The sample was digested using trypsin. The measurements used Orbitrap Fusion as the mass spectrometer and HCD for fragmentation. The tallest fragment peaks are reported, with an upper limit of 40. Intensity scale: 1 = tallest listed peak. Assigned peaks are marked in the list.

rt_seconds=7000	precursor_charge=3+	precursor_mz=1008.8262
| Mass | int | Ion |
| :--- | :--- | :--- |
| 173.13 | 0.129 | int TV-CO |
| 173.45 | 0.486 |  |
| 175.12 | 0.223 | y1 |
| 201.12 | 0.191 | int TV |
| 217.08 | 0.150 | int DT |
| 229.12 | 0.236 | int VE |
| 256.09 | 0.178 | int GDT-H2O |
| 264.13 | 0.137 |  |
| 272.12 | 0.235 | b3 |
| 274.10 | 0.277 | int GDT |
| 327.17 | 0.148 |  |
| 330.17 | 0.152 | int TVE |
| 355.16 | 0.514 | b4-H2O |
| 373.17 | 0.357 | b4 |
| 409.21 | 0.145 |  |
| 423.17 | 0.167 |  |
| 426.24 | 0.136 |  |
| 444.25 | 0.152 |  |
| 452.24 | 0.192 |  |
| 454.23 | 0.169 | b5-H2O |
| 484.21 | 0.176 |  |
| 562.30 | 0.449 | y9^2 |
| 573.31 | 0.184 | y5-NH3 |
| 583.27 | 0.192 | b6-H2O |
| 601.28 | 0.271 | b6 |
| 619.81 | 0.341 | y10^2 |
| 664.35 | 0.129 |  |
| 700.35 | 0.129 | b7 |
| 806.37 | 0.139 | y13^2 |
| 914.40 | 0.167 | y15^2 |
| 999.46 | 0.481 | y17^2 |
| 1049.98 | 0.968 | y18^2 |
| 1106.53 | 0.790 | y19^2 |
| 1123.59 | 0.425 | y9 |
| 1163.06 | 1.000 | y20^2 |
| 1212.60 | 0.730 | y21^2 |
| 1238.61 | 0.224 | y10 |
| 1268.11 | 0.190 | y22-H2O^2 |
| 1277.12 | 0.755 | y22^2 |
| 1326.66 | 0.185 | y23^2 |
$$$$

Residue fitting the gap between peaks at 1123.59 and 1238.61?
A difference of 115.02 is observed; it matches aspartate (D), residue mass 115.03.

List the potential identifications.
VGDTVEVLITGLSEEEDDQEYITASRR
Confidence in the match: 99%

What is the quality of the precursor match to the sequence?
The calculated m/z is 1008.8263, so the error is -0.1 ppm.

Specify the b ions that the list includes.
b3, b4, b6 and b7.

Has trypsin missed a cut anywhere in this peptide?
1 missed, following R26.